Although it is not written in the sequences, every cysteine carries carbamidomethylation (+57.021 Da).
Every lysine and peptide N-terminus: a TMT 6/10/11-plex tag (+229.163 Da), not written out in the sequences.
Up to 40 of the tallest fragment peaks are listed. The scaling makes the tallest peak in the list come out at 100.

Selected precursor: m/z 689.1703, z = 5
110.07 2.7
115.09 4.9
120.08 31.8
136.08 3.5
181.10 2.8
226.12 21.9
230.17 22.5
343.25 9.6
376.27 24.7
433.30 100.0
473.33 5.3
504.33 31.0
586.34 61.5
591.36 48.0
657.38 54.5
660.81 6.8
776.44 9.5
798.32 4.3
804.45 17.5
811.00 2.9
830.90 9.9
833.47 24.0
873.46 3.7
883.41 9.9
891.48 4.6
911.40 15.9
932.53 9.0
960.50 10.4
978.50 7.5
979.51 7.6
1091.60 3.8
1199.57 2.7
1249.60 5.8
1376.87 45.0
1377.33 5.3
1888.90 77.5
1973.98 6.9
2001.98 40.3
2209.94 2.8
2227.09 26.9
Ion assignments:
ion	m/z
y1 +K	376.27
y2 +G	433.30
y3 +A	504.33
y4 +S	591.36
y6 +GQ	776.44
y7 +G	833.47
y8 +V	932.53
b1 +L	343.25
b3 +QD	586.34
b4 +A	657.38
b5 +F	804.45
b6 +S	891.48
b7 +S	978.50
b8 +I	1091.60
b13^2	830.90
b15 +LD	1888.90
b16 +L	2001.98
b18 +PQ	2227.09
b6-18	873.46
b7-18	960.50
a16	1973.98
internal PQ	226.12
imm H	110.07
imm F	120.08
cleaved tag	230.17
b7 M+1	979.51
First choice: LQDAFSSIGQSCHLDLPQIAVVGGQSAGK 99%
Mass error: +0.7 ppm
Bonds covered: 18 of 28
Protein's organism: Homo sapiens
Measured neutral mass: 3440.815 Da
Order not shown by the fragments: Q2-D3, G9-H13, L14-D15, P17-Q18, I19-V21, G24-Q25

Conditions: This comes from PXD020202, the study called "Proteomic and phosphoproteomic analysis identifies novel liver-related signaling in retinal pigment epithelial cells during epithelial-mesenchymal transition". Sampled organism(s): Homo sapiens. Experimental condition: strain: hiPSC-derived retinal pigment epithelium (from IMR-90 fibroblast iPSCs); material: cells. The digesting enzyme was trypsin. Mass spectrometer: Q Exactive. Fragment peaks have been charge-reduced to 1+ wherever their charge could be determined.